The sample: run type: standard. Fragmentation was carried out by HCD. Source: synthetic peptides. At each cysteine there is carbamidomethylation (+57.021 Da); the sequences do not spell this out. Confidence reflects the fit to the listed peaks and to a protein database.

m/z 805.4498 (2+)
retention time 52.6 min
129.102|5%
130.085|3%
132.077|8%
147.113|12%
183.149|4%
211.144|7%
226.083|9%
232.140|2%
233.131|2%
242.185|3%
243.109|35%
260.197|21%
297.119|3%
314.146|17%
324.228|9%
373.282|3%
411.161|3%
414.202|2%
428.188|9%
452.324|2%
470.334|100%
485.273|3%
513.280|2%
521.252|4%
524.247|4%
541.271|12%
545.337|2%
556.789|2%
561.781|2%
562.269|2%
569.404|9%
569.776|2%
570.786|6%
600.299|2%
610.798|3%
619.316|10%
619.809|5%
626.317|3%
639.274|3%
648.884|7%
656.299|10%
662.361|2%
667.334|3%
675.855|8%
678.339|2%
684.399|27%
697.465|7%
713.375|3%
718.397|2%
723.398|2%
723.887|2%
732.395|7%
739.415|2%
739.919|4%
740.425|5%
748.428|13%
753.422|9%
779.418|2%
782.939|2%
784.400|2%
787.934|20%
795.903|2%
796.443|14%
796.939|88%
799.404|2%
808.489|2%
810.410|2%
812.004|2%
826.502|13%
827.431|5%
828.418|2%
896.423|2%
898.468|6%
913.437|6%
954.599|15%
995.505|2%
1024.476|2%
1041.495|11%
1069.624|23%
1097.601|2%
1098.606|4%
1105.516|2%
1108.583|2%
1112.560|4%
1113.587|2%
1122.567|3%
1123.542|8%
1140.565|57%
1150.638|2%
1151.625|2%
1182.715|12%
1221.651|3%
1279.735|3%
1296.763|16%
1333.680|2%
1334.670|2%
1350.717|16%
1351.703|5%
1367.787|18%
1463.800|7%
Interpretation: NQANLDKEQVPLLK
Estimated probability: 99%
Modified residues: none | Monoisotopic mass: 1608.8835 Da | Share of listed intensity explained: 85% | Bonds covered: 13 of 13 | Measured neutral mass: 1608.885 Da | Residues whose order the peaks leave open: none
Peaks accounted for: 129.102 = y1-H2O; 130.085 = y1-NH3; 147.113 = y1; 183.149 = internal PL-CO; 211.144 = internal PL; 226.083 = b2-NH3; 242.185 = y2-H2O; 243.109 = b2; 260.197 = y2; 297.119 = b3-NH3; 314.146 = b3; 324.228 = internal PLL; 373.282 = y3; 411.161 = b4-NH3; 414.202 = internal ANLD; 428.188 = b4; 452.324 = y4-H2O; 470.334 = y4; 485.273 = internal KEQV; 513.280 = a5; 521.252 = b9^2+; 524.247 = b5-NH3; 541.271 = b5; 561.781 = b10-H2O^2+; 562.269 = b10-NH3^2+; 569.404 = y5; 570.786 = b10^2+; 610.798 = b11-NH3^2+; 619.316 = b11^2+; 639.274 = b6-NH3; 648.884 = y11^2+; 656.299 = b6; 667.334 = b12-NH3^2+; 675.855 = b12^2+; 684.399 = y12^2+; 697.465 = y6; 723.398 = b13-H2O^2+; 723.887 = b13-NH3^2+; 732.395 = b13^2+; 739.415 = y13-H2O^2+; 739.919 = y13-NH3^2+; 740.425 = y13-NH3^2+ isotope; 748.428 = y13^2+; 784.400 = b7; 796.443 = parent-H2O^2+; 796.939 = parent-NH3^2+; 808.489 = y7-H2O; 826.502 = y7; 913.437 = b8; 954.599 = y8; 1024.476 = b9-NH3; 1041.495 = b9; 1069.624 = y9; 1122.567 = b10-H2O; 1123.542 = b10-NH3; 1140.565 = b10; 1182.715 = y10; 1279.735 = y11-NH3; 1296.763 = y11; 1333.680 = b12-NH3; 1350.717 = b12; 1367.787 = y12; 1463.800 = b13